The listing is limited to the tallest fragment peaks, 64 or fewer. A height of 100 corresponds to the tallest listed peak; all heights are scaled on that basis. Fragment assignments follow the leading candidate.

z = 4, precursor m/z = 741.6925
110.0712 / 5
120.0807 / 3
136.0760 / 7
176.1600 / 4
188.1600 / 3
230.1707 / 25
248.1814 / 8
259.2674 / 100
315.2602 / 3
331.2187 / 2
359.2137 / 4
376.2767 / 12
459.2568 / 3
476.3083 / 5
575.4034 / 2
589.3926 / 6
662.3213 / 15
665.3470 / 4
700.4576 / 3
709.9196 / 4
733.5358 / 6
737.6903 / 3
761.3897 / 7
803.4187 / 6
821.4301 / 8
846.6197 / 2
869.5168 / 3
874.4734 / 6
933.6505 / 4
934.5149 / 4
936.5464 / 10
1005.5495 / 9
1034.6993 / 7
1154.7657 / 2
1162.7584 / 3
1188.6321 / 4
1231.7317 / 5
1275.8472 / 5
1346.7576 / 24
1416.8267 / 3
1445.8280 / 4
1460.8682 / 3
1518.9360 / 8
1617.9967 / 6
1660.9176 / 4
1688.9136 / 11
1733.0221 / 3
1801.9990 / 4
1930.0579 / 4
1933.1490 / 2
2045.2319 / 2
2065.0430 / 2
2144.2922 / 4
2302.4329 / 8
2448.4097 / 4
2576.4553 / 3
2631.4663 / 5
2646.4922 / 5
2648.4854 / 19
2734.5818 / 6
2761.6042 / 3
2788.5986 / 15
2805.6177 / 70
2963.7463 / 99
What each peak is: 376.28 = y_1; 733.54 = y_2; 846.62 = y_3; 933.65 = y_4; 1034.70 = y_5; 1162.76 = y_6; 1275.85 = y_7; 1518.94 = y_10; 1618.00 = y_11; 1733.02 = y_12; 2302.43 = y_15; 359.21 = b_1; 662.32 = b_4; 761.39 = b_5; 874.47 = b_6; 1231.73 = b_7; 1346.76 = b_8; 1445.83 = b_9; 1688.91 = b_12; 1802.00 = b_13; 1930.06 = b_14; 331.22 = a_1; 1660.92 = a_12; 2963.75 = precursor; 230.17 = cleaved tag
Putative IDs:
1) [TMT6plex]-ESTDVIK[TMT6plex]DVGGELQTSIK[TMT6plex]K[TMT6plex]: 0.99
Mods: a TMT 6/10/11-plex tag on the N-terminus, a TMT 6/10/11-plex tag on K7, a TMT 6/10/11-plex tag on K18 and a TMT 6/10/11-plex tag on K19 | Calculated monoisotopic mass: 2962.7362 Da | Mass error: +1.6 ppm | Source protein: Uncharacterized membrane protein YhaH (yhaH, O07516) | Location: 68-86 | Order taken from the database: S2-D4, G10-E12

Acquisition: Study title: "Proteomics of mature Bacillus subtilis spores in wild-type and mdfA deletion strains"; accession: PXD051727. The sample derives from Bacillus subtilis PY79. Sample details: strain: PY79; material: mature spores; extract: high pH reversed-phase peptide fraction; fraction: 5. Enzyme used for proteolysis: trypsin. Instrument | Orbitrap Fusion.